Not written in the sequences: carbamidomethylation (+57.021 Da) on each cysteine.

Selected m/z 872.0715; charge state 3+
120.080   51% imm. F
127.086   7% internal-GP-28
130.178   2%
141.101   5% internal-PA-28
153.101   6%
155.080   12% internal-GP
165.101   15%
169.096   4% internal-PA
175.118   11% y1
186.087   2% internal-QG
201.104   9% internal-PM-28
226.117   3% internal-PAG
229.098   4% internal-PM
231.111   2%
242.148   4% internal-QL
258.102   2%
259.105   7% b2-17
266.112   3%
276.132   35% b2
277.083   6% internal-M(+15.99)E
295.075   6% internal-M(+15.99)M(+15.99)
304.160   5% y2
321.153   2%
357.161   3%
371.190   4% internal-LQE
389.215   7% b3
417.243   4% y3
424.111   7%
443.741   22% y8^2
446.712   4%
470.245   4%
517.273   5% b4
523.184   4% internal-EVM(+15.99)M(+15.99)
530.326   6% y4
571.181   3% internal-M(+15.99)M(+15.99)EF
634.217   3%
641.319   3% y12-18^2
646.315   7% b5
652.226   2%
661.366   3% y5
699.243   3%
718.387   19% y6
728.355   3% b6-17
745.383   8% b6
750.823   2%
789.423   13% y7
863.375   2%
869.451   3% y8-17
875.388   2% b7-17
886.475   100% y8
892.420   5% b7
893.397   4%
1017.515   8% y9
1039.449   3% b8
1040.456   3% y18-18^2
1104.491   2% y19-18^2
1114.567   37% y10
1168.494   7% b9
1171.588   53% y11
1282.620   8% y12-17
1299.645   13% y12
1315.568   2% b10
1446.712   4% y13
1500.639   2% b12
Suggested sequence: FQLQEVM(+15.99)M(+15.99)EFQGPMPAGMLIER, high, 90%
PTMs: oxidation on M7 and oxidation on M8; Chemical formula: C114H180N28O34S4; Bonds covered: 20 of 21; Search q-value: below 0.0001; Taxon: Homo sapiens; Observed mass: 2613.193 Da

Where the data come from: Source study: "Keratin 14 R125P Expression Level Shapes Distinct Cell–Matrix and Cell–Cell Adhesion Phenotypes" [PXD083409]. Origin (species): Homo sapiens. Recorded for this sample: material: integrin adhesion complexes from keratinocytes; time: 72 h culture; extract: DTBP-crosslinked integrin adhesion complex isolation, in-gel trypsin digestion. Digestion of the proteins employed trypsin. What were the spectra measured on? Q Exactive HF.